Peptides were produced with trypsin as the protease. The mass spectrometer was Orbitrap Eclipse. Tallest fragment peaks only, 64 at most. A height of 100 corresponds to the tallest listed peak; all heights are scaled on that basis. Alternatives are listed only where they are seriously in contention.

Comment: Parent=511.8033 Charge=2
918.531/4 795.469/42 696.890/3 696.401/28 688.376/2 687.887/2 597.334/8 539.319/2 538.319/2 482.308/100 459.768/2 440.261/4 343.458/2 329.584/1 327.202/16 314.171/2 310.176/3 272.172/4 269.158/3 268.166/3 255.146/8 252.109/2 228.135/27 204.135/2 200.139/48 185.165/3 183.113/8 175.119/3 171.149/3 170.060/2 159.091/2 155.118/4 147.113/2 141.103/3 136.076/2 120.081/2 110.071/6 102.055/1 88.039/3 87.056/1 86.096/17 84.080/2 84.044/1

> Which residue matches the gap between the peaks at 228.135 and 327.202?
Subtraction gives 99.067, which matches the residue mass of valine (V) (99.068).

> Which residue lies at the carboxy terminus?
Arginine (R).

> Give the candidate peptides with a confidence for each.
NLVVDPLPR
How sure: 0.99

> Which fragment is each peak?
y1 at 175.119, y2 at 272.172, y4 at 482.308, y5 at 597.334, y6 at 696.401, y7 at 795.469, b2 at 228.135, b3 at 327.202, y2-NH3 at 255.146, b3-NH3 at 310.176, a1 at 87.056, a2 at 200.139, internal VVD at 314.171, immonium L/I at 86.096, immonium D at 88.039

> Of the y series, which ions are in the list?
y1, y2, y4, y5, y6 and y7.